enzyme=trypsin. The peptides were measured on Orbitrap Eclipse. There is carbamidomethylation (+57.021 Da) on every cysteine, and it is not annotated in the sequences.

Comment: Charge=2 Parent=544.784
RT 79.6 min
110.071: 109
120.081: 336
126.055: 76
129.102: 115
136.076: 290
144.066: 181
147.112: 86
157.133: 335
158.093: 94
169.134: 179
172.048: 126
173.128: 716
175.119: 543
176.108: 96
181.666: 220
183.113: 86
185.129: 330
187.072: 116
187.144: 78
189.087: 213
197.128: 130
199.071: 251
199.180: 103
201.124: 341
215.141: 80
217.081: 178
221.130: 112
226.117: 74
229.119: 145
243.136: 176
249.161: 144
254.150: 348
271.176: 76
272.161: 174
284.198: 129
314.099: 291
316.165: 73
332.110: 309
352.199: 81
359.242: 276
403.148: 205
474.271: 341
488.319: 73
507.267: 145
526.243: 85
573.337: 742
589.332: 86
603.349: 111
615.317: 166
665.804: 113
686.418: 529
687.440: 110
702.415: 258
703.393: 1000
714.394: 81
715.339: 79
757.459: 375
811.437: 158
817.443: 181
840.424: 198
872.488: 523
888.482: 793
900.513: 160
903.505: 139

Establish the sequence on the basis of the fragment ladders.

The precursor at m/z 544.784, charge 2+, has a neutral mass of 1087.553 Da.

y ions in order from the C-terminus, measured from water plus a proton (19.018):
y1 175.119: +156.101 = R
y3 359.242: +184.123 = a gap that fits A + L/I (order open)
y4 474.271: +115.029 = D
y5 573.337: +99.066 = V
y6 686.418: +113.081 = L/I
y7 757.459: +71.041 = A
y8 872.488: +115.029 = D
From the final y ion to the full peptide (MH+): 216.07 = a gap that fits D + T, or E + S (order open)

The b-ion series, read from the N-terminus, with a start of 1.007 (one proton):
b2 217.081: +216.074 = a gap that fits D + T, or E + S (order open)
b3 332.110: +115.029 = D
b4 403.148: +71.038 = A

Partial sequence: (216.074 Da)DALVD(184.123 Da)R. Mass does not tell L from I, so L stands for either.

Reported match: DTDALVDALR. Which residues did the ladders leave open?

216.074 = DT (calculated 216.075)
184.123 = AL (calculated 184.121)
Calculated mass 1087.551 Da; observed 1087.553 Da.

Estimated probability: 0.99
Fragment assignments: 573.337 [y5], 175.119 [y1], 686.418 [y6], 872.488 [y8], 757.459 [y7], 474.271 [y4], 332.110 [b3], 314.099 [b3-H2O], 359.242 [y3], 199.071 [b2-H2O], 189.087 [a2], 403.148 [b4], 217.081 [b2], 284.198 [int(ALV)], 158.093 [y1-NH3], 271.176 [y2-NH3]